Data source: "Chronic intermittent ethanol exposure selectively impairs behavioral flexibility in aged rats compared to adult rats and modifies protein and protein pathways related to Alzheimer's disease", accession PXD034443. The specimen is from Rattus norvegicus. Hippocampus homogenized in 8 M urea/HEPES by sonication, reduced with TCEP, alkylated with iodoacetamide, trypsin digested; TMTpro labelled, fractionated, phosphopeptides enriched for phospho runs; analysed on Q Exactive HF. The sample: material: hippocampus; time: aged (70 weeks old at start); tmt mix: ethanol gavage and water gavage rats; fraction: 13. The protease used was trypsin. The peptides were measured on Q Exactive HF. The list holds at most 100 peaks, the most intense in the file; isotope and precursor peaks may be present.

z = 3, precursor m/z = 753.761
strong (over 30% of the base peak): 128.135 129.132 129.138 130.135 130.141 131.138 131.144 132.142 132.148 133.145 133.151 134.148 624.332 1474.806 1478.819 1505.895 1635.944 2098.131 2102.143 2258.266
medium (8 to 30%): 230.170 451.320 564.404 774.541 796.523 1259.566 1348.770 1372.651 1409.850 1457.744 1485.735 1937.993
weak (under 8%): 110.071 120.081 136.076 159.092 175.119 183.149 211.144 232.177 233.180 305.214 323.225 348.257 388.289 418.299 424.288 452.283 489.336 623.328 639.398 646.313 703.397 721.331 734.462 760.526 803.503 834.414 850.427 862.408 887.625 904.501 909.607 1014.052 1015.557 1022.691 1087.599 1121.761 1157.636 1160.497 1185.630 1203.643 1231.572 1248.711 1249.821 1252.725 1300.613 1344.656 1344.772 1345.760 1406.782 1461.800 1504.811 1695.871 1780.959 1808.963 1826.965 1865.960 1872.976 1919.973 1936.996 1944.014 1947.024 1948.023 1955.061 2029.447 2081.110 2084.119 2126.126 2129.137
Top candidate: none found